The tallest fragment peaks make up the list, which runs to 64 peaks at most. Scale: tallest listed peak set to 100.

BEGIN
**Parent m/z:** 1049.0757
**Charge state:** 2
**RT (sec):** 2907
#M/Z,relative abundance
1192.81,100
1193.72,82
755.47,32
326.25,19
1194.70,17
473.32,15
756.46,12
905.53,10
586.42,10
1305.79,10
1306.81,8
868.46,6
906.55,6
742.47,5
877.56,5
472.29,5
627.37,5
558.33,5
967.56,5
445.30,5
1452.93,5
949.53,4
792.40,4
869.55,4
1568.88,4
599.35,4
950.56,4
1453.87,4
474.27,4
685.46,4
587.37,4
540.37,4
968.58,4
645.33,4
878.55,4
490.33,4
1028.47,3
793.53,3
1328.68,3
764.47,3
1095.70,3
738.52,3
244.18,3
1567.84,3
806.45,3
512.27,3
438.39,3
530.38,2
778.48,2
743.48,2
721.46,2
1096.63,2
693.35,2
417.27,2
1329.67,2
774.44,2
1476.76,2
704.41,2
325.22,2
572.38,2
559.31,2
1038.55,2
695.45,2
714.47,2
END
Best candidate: VGYPLDFIPGAVIPSVGGNPK
Conf.: confident, 99%
Other candidates: none
Formula: C99H153N23O27
Precursor error: +3.0 ppm
Share of listed intensity explained: 69%
Cleavages seen: 12 of 20
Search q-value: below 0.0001
Protein: Phosphoenolpyruvate carboxykinase (ATP) (pckA, A9A589)
Protein positions: 290-310
Protein's organism: Nitrosopumilus maritimus
Precursor neutral mass: 2096.137 Da
Residues whose order the peaks leave open: V1-P4, P14-V16, G17-N19, P20-K21
Fragment assignments:
y2	244.18
y5	472.29
y8	755.47
y9	868.46
y10	967.56
y11	1038.55
y12	1095.70
y13	1192.81
y14	1305.79
y15	1452.93
y16	1567.84
b4	417.27
b5	530.38
b6	645.33
b7	792.40
b8	905.53
y10-H2O	949.53
b5-H2O	512.27
b6-H2O	627.37
b7-H2O	774.44
a7	764.47
a8	877.56
y8 isotope	756.46
y9 isotope	869.55
b8 isotope	906.55
y10 isotope	968.58
y12 isotope	1096.63
y13 isotope	1193.72
y14 isotope	1306.81
y15 isotope	1453.87

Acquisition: organism=Nitrosopumilus maritimus SCM1. Proteins were cut into peptides with trypsin. Mass spectrometer: Orbitrap Fusion. The fragment scans are low resolution (about ±0.5 m/z).